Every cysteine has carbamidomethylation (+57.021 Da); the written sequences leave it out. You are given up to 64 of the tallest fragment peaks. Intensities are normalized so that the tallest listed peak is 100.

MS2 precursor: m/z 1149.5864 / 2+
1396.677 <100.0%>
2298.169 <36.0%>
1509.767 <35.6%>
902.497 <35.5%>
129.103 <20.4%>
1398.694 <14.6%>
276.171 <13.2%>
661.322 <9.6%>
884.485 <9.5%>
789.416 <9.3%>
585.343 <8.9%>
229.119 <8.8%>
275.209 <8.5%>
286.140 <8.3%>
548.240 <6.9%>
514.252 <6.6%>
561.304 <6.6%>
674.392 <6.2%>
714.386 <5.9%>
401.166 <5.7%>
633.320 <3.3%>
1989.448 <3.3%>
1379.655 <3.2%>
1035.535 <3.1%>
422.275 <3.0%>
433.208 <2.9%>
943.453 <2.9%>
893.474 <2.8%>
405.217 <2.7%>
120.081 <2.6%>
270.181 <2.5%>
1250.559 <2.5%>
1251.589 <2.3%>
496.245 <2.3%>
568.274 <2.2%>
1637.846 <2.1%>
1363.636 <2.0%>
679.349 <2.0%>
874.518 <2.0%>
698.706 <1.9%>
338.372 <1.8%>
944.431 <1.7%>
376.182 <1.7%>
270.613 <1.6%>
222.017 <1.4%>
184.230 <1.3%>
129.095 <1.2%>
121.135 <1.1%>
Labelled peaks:
120.081: imm. F
129.103: y1-H2O
229.119: b2
275.209: y2
276.171: internal-FK
286.140: internal-DLG
401.166: internal-DLGD
422.275: y3
433.208: internal-LGDF
496.245: b5-H2O
514.252: b5
568.274: internal-EYFK
585.343: y4
661.322: b6
714.386: y5
789.416: b7
884.485: b8-H2O
902.497: b8
943.453: y7
1035.535: y17^2
1379.655: y11-NH3
1396.677: y11
1509.767: y12
1637.846: y13
2298.169: precursor
Best hit: IDLGDFKLPENLNDEYFKK
Confidence: 0.99
PTMs: none
Calculated monoisotopic mass: 2297.1580 Da
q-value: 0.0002
Protein: Large ribosomal subunit protein eL6 (LOC113503104, A0A7E5WJ27)

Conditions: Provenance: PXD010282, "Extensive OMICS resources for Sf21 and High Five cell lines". The study covers Spodoptera frugiperda and Trichoplusia ni. The protease here was trypsin. Fragment peaks have been charge-reduced to 1+ wherever their charge could be determined.